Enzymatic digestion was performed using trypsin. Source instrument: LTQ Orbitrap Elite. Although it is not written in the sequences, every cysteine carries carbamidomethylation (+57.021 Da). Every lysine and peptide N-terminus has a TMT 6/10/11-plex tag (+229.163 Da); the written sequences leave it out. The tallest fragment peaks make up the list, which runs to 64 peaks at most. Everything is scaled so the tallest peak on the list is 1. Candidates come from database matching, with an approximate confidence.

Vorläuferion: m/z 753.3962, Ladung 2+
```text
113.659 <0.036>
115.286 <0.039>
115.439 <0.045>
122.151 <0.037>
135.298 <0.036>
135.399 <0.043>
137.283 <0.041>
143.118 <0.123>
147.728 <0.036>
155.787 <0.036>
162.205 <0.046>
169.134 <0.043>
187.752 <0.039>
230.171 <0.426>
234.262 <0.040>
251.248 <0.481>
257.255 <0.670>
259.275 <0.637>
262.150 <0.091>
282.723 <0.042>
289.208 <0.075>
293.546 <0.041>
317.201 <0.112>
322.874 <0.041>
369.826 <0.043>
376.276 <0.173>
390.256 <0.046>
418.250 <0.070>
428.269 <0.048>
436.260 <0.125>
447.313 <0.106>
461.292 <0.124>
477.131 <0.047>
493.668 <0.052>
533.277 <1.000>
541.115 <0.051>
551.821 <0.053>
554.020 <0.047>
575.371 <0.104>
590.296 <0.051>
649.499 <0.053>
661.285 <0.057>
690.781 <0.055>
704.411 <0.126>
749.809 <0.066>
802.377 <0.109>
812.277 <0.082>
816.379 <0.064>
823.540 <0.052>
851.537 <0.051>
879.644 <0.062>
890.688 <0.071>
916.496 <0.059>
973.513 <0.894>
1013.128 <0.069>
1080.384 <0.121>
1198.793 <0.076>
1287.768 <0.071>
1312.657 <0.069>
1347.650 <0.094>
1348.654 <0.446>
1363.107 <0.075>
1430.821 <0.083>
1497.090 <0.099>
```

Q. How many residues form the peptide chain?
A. 11 amino acid residues.

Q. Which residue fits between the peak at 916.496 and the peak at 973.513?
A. Gap: 57.017 | Match: glycine (G) | Residue mass: 57.021

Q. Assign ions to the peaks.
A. 376.28: y(1), 447.31: y(2), 575.37: y(4), 704.41: y(5), 916.50: y(7), 973.51: y(8), 317.20: b(1), 418.25: b(2), 533.28: b(3), 590.30: b(4), 802.38: b(6), 289.21: a(1), 390.26: a(2), 230.17: intact tag

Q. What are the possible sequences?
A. STN(+0.98)GPDEGAAK
P(correct): 99%

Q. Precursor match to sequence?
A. The deviation from the calculated m/z of 753.3960 is +0.2 ppm.

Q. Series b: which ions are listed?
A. b1, b2, b3, b4 and b6.